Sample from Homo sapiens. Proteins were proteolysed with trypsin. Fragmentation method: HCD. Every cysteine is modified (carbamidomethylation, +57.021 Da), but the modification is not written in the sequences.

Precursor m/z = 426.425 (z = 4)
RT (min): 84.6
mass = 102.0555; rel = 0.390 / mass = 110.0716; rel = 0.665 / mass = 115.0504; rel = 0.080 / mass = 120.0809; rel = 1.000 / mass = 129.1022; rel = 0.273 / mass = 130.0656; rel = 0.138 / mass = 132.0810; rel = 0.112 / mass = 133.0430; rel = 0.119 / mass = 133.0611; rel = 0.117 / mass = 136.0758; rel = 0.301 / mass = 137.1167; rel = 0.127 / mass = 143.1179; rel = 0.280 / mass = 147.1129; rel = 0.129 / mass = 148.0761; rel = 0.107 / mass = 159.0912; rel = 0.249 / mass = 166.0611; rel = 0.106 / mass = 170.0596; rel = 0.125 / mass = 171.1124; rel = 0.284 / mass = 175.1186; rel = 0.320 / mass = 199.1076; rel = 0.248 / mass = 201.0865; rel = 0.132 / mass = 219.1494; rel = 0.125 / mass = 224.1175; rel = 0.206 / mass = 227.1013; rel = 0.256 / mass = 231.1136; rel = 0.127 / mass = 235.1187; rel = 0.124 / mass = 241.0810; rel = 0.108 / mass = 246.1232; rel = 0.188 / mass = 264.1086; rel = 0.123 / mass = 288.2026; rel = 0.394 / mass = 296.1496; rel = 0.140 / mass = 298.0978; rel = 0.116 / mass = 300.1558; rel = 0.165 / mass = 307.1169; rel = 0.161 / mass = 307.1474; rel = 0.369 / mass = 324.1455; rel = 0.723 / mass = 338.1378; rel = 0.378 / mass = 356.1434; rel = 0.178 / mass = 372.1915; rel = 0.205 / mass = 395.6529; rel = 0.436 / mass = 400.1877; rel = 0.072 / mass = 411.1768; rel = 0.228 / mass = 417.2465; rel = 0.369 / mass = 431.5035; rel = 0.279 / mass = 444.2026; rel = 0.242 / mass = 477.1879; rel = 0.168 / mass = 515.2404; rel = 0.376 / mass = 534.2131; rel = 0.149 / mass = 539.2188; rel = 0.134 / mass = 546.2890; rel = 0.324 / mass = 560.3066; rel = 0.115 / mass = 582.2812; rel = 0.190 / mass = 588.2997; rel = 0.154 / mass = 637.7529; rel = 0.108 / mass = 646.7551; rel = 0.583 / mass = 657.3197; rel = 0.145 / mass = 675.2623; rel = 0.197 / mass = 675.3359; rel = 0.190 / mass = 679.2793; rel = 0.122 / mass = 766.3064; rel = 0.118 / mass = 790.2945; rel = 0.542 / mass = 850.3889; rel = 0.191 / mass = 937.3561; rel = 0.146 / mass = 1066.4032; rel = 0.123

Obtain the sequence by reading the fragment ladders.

For the precursor at m/z 426.425 in charge state 4+, the neutral mass is 1701.671 Da.

y fragments, read from the C-terminus, starting with one water and one proton (19.018):
y1 147.1129: +128.0951 = K
y2 307.1474: +160.0345 = C(+57.02)
y3 444.2026: +137.0552 = H
y4 515.2404: +71.0378 = A
y5 675.2623: +160.0219 = C(+57.02)
y6 790.2945: +115.0322 = possibly D
y7 937.3561: +147.0616 = F
y8 1066.4032: +129.0471 = E
MH+ exceeds the last y ion by 636.27, corresponding to an unread stretch

b series read N-terminus first; origin at a proton (1.007):
b(n) 411.1768: +410.1695 = an unread stretch
b(n) 766.3064: +355.1296 = an unread stretch

Joining the ladders at b 411.1768 and y 1066.4032: 226.11 = a gap that could be E + P

Putting the steps together: [410.1695][226.11]EF[115.0322]CAHCK. This is not a full sequence.

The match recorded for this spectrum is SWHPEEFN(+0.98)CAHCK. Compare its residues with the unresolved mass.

410.1695: SWH, 410.170 by calculation
226.11: PE, 226.095 by calculation
115.0322: N(+0.98), 115.027 by calculation
The peptide's calculated mass is 1701.666 Da.

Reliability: 0.99
Fragment ions:
- imm F, 120.0809
- internal WH, 324.1455
- imm H, 110.0716
- y10^2+, 646.7551
- y6, 790.2945
- y6^2+, 395.6529
- imm E, 102.0555
- y5^2+, 338.1378
- y4, 515.2404
- y2, 307.1474
- y10^3+, 431.5035
- y1-H2O, 129.1022
- internal PE, 227.1013
- imm W, 159.0912
- internal PE-CO, 199.1076
- y3, 444.2026
- b3, 411.1768
- y5, 675.2623
- a2, 246.1232
- y8^3+, 356.1434
- y11^3+, 477.1879
- y7, 937.3561
- internal WH-CO, 296.1496
- y12^3+, 539.2188
- y1, 147.1129
- internal HP, 235.1187
- y6^3+, 264.1086
- y8, 1066.4032
- imm C(cam), 133.0430
- b6, 766.3064
- internal HC, 298.0978
- y10-H2O^2+, 637.7529